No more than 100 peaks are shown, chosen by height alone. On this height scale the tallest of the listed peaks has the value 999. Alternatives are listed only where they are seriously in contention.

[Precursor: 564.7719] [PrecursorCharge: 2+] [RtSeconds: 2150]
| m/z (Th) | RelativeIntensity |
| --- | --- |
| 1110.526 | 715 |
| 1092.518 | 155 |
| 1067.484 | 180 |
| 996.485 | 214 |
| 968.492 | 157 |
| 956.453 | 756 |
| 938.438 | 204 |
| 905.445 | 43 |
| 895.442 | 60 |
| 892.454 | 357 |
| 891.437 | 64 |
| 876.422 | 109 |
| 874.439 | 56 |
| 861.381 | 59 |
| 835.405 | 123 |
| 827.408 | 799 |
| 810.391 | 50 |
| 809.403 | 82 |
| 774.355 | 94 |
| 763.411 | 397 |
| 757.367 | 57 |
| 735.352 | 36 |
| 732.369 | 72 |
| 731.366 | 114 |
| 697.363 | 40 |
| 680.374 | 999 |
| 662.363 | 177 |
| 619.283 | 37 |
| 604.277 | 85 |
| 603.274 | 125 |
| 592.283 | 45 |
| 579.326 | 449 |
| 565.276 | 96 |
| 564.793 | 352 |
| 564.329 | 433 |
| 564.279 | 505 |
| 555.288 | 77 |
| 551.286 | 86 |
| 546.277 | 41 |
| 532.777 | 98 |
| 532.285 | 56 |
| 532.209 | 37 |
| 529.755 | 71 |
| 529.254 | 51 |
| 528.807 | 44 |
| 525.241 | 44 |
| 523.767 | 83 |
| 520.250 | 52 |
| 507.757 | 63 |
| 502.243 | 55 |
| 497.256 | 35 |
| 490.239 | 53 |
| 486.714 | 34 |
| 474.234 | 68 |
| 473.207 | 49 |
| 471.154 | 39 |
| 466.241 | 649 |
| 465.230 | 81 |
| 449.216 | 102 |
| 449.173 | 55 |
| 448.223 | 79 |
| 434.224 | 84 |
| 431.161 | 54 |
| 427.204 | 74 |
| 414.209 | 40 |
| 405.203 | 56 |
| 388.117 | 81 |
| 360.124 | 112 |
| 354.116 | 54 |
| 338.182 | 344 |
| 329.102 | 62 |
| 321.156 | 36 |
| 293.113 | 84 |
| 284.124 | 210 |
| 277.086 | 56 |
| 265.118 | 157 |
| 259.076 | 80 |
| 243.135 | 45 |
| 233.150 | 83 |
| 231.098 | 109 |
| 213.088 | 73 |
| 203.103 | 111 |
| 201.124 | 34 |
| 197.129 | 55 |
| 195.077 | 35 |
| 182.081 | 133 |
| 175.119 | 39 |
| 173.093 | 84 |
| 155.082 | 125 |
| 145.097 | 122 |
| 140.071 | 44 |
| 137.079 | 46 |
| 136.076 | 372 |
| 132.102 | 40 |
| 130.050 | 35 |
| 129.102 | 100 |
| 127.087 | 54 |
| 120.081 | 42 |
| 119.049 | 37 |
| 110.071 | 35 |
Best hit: ATEM[Oxidation]TLQRY
How sure: 0.99
PTMs: oxidation on M4 | Error: +1.0 ppm | Matched intensity: 53% | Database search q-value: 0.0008 | Protein match: Serine/threonine-protein kinase SMG1 (SMG1, Q96Q15)
Ions assigned: {"182.081": "y1", "338.182": "y2", "466.241": "y3", "579.326": "y4", "680.374": "y5", "827.408": "y6", "414.209": "y6(2+)", "956.453": "y7", "529.254": "y8(2+)", "173.093": "b2", "449.173": "b4", "474.234": "b8(2+)", "321.156": "y2-NH3", "449.216": "y3-NH3", "662.363": "y5-H2O", "763.411": "y6-CH4SO", "809.403": "y6-H2O", "405.203": "y6-H2O(2+)", "892.454": "y7-CH4SO", "938.438": "y7-H2O", "497.256": "y8-CH4SO(2+)", "520.250": "y8-H2O(2+)", "155.082": "b2-H2O", "284.124": "b3-H2O", "431.161": "b4-H2O", "532.209": "b5-H2O", "465.230": "b8-H2O(2+)", "145.097": "a2", "203.103": "int(TE-CO)", "213.088": "int(TE-H2O)", "231.098": "int(TE)", "259.076": "int(EM[Oxidation]-H2O)", "277.086": "int(EM[Oxidation])", "136.076": "imm(Y)", "137.079": "imm(Y) 13C"}

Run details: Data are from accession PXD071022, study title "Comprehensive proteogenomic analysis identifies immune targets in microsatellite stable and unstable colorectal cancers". Sampled organism(s): Homo sapiens. Recorded for this sample: material: primary tumor tissue (colon); clinical group: colorectal adenocarcinoma; extract: HLA class I peptides (W6/32 immunoprecipitation). Peptides analyzed as is, no protease digest. Mass spectrometer used: Orbitrap Ascend.